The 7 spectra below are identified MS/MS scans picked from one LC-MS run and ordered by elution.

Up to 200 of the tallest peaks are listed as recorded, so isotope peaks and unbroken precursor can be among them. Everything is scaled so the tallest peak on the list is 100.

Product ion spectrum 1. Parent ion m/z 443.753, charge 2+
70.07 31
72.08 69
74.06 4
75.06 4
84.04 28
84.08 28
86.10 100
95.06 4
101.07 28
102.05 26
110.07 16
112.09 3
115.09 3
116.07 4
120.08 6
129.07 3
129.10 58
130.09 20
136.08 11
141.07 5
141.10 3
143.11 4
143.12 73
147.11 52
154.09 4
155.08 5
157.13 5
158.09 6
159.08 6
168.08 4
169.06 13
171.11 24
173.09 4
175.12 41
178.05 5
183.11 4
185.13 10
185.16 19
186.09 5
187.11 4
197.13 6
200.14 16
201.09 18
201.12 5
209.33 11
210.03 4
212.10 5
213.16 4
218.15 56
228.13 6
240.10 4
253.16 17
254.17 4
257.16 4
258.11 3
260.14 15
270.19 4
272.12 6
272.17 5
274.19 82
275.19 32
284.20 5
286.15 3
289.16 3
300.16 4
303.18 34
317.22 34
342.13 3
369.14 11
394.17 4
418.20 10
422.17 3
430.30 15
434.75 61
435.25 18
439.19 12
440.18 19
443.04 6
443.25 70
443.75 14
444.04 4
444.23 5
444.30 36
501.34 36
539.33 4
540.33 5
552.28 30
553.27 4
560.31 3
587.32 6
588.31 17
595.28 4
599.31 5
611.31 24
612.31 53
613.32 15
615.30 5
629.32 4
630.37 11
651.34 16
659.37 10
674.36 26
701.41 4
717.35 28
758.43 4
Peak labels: y1 147.11, y2 218.15, y3 317.22, y4 430.30, y5 501.34, y6 630.37, y7 701.41, y8 758.43, b2 186.09, y1-H2O 129.10, y1-NH3 130.09, y2-H2O 200.14, y2-NH3 201.12, b2-H2O 168.08, b2-NH3 169.06, b3-NH3 240.10, b4-NH3 369.14, b5-H2O 439.19, b5-NH3 440.18, b6-H2O 552.28, b7-H2O 651.34, a1 101.07, a2 158.09, prec-H2O++ 434.75, prec++ 443.75, int(GA) 129.07, int(VA-CO) 143.12, int(AI-CO) 157.13, int(VA) 171.11, int(AE-CO) 173.09, int(AI) 185.13, int(IV-CO) 185.16, int(AE) 201.09, int(IV) 213.16, int(GAE) 258.11, int(AEA) 272.12, int(AIV) 284.20, immonium V 72.08, immonium E-H2O 84.04, immonium K-NH3 84.08, immonium L/I 86.10, immonium E 102.05, prec-H2O++ isotope 435.25
Call: QGAEAIVAK 99%
PTMs: none | Calculated monoisotopic mass: 885.4920 Da | Backbone bonds with an ion: 8 of 8

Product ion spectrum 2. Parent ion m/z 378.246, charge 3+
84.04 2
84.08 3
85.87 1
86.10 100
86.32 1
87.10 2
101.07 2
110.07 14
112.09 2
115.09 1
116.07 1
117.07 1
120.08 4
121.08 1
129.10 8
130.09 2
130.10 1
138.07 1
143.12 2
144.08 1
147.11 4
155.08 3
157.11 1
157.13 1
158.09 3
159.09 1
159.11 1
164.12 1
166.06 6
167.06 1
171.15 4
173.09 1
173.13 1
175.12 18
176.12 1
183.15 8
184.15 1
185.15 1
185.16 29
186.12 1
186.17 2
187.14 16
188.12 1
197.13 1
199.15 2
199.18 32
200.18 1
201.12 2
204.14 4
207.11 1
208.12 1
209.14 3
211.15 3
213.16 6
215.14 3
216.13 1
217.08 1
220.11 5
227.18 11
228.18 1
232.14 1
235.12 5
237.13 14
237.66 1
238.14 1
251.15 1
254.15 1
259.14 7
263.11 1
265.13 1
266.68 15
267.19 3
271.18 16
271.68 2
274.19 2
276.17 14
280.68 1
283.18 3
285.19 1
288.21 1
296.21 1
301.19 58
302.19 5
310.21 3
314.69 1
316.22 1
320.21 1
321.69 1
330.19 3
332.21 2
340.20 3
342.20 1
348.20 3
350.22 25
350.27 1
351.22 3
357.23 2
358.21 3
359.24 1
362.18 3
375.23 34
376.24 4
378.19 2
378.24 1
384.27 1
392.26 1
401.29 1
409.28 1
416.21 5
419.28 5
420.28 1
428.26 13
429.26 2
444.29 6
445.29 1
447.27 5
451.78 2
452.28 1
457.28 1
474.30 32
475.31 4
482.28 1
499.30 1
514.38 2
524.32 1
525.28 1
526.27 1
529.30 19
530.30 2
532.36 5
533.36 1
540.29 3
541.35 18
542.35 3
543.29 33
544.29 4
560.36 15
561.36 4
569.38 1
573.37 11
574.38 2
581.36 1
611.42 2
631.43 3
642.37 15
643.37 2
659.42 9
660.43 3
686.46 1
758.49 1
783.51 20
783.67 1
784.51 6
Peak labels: y1 175.12, y2 276.17, y3 375.23, y3++ 188.12, y4 474.30, y4++ 237.66, y5 573.37, y6 686.46, y7 783.51, y7++ 392.26, b2 213.16, b3 350.22, b4 447.27, b5 560.36, b5++ 280.68, b6 659.42, b7 758.49, y1-H2O 157.11, y1-NH3 158.09, y2-NH3 259.14, y3-H2O 357.23, y3-NH3 358.21, y4-NH3 457.28, y8-H2O++ 451.78, b3-H2O 332.21, a2 185.16, a4 419.28, a5 532.36, a6 631.43, int(VV-CO) 171.15, int(VT-CO) 173.13, int(PI-CO) 183.15, int(VV) 199.15, int(VT) 201.12, int(VH-CO) 209.14, int(PI) 211.15, int(HP) 235.12, int(VH) 237.13, int(PIV) 310.21, int(HPI) 348.20, int(PIVV) 409.28, immonium L/I 86.10, immonium H 110.07, immonium R-NH3 112.09, immonium L/I isotope 87.10, y1 isotope 176.12, int(PI-CO) isotope 184.15, a2 isotope 186.17, int(VH) isotope 238.14, b3 isotope 351.22, y3 isotope 376.24, a4 isotope 420.28, y8-H2O++ isotope 452.28, y4 isotope 475.31, a5 isotope 533.36, b5 isotope 561.36, y5 isotope 574.38, b6 isotope 660.43, y7 isotope 784.51
Call: IVHPIVVVTR 99%
PTMs: none | Calculated monoisotopic mass: 1131.7128 Da | Backbone bonds with an ion: 8 of 9

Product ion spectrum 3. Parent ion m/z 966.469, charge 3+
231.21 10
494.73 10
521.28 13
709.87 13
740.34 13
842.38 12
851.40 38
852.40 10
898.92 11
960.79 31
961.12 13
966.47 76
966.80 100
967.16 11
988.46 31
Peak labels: y4 521.28, y7 851.40, y8 988.46, y8++ 494.73, y12++ 709.87, b12++ 740.34, b14++ 842.38, b15++ 898.92, prec-NH3+++ 960.79, y7 isotope 852.40, prec-NH3+++ isotope 961.12
Call: ERQEHELINNTDFGLLHNTDFAQR 90%
PTMs: none | Calculated monoisotopic mass: 2896.3852 Da | Backbone bonds with an ion: 6 of 23

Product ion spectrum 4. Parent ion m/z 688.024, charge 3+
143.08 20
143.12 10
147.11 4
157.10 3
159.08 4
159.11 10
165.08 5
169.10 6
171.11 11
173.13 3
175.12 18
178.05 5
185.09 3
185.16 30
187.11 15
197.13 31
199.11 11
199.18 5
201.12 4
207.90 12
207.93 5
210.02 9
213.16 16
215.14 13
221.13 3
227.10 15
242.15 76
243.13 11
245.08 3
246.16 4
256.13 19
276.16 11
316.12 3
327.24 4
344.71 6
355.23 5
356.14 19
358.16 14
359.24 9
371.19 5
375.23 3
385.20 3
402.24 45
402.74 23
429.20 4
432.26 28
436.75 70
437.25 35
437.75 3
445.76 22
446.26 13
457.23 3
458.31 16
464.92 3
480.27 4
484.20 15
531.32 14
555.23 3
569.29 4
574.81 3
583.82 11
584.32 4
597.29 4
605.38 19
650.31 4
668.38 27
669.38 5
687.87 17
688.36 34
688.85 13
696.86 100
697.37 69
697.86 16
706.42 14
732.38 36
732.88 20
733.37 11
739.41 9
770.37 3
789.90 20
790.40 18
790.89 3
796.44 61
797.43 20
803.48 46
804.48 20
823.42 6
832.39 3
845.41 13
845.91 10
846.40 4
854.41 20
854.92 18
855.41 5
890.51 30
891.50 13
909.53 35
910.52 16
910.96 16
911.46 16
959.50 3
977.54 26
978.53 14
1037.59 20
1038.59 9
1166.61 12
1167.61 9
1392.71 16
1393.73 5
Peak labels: y1 175.12, y2 276.16, y3 375.23, y4 432.26, y5 531.32, y6 668.38, y7 739.41, y8 796.44, y9 909.53, y10 1037.59, y11 1166.61, y11++ 583.82, y13 1392.71, y13++ 696.86, y14++ 732.38, y15++ 789.90, y16++ 854.41, y17++ 910.96, b2 143.08, b3 242.15, b4 355.23, y11-H2O++ 574.81, y16-H2O++ 845.41, a4 327.24, int(AV-CO) 143.12, int(VG) 157.10, int(AP) 169.10, int(AV) 171.11, int(VT-CO) 173.13, int(VL-CO) 185.16, int(PE-CO) 199.11, int(VT) 201.12, int(VL) 213.16, int(LE-CO) 215.14, int(PE) 227.10, int(LE) 243.13, int(ED) 245.08, int(PEE) 356.14, int(LED) 358.16, int(EQL) 371.19, int(LEDA) 429.20, int(VLED) 457.23, int(PEEQ) 484.20, int(PEEQL) 597.29, y11++ isotope 584.32, y6 isotope 669.38, y13++ isotope 697.37, y13++ 2nd isotope 697.86, y14++ isotope 732.88, y15++ isotope 790.40, y15++ 2nd isotope 790.89, y16-H2O++ isotope 845.91, y9 isotope 910.52, y17++ isotope 911.46, y10 isotope 1038.59, y11 isotope 1167.61
Call: AAVLEDAPEEQLGAHVGVTR 99%
PTMs: none | Calculated monoisotopic mass: 2061.0491 Da | Backbone bonds with an ion: 17 of 19

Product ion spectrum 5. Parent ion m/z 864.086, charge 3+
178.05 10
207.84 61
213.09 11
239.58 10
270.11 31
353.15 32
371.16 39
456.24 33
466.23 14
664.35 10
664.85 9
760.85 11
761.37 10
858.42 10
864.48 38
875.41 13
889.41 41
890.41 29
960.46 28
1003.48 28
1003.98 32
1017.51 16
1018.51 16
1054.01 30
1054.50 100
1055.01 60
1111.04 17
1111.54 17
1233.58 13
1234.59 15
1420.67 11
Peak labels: y7 889.41, y8 1017.51, y10 1233.58, y12++ 760.85, y17++ 1003.48, y18++ 1054.01, b3 270.11, b4 371.16, b4-H2O 353.15, b5-H2O 466.23, int(PD) 213.09, int(KPTE) 456.24, y7 isotope 890.41, y17++ isotope 1003.98, y8 isotope 1018.51, y10 isotope 1234.59
Call: GPDTITSGLEVTWTDKPTEWSNR 90%
PTMs: none | Calculated monoisotopic mass: 2589.2347 Da | Backbone bonds with an ion: 8 of 22

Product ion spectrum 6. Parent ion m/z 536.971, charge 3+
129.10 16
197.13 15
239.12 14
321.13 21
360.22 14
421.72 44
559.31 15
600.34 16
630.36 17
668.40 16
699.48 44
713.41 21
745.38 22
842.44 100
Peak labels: y5 559.31, y6 630.36, y7 745.38, y8 842.44, y8++ 421.72, b7 668.40, int(VP) 197.13
Call: LGLVGEVVPDAELAAR 90%
PTMs: none | Calculated monoisotopic mass: 1607.8883 Da | Backbone bonds with an ion: 5 of 15
Likely interfering peptide: KTLEAGLPVILLVNK [z=3] - y3 360.22, b6 600.34, y6 699.48, b7 713.41

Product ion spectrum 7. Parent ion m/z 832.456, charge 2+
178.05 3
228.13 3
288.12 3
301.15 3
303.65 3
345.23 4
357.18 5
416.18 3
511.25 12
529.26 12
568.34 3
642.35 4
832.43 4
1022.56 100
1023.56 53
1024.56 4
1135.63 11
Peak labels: y3 345.23, y10 1022.56, y11 1135.63, b4 357.18, b6 529.26, b7 642.35, b6-H2O 511.25, int(DTA) 288.12, y10 isotope 1023.56, y10 2nd isotope 1024.56
Call: GALDTALPGPPLTDLGR 90%
PTMs: none | Calculated monoisotopic mass: 1662.8941 Da | Backbone bonds with an ion: 4 of 16

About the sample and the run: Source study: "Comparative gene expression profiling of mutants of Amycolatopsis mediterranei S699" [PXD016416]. The sample material stems from Amycolatopsis mediterranei S699. Conditions of this sample: material: cells. Cleavage enzyme: trypsin. The measurements were made on Q Exactive.